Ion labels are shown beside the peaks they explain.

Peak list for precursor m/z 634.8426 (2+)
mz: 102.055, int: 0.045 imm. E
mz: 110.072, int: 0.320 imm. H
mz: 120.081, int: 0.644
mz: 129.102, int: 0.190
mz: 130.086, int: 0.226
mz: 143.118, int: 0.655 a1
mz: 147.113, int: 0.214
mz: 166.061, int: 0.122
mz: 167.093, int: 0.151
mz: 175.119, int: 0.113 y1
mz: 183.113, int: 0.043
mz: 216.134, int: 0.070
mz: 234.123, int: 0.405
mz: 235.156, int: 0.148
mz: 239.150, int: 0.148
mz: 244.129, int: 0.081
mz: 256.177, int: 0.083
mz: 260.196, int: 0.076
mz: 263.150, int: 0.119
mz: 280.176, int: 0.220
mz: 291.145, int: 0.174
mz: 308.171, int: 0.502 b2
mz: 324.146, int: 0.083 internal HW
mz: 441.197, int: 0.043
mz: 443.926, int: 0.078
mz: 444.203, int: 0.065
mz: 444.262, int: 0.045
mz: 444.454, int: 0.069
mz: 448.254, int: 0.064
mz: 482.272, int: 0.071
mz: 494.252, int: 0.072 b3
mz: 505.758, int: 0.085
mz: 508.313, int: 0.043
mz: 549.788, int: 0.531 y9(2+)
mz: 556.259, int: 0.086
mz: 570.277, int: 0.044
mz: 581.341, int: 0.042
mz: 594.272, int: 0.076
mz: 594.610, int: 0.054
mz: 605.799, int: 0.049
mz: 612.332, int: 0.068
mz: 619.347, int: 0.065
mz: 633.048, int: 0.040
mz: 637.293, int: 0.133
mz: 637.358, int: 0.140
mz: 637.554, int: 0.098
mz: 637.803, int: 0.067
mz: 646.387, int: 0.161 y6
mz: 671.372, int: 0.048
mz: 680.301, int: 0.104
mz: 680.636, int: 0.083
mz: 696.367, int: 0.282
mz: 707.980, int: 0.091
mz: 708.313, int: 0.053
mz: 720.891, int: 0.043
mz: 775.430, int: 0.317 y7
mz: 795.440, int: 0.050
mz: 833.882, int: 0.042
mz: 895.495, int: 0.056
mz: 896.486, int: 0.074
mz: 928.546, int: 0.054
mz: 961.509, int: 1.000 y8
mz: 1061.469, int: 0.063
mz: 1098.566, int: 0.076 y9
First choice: [Carbamidomethyl]-IHWESASLLR [more likely than not]

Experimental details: This one is from Homo sapiens. Conditions of this sample: material: blood plasma; clinical group: intubated premature infant with lung injury. Proteolysis was carried out with trypsin. Instrument and fragmentation method: Q Exactive, HCD.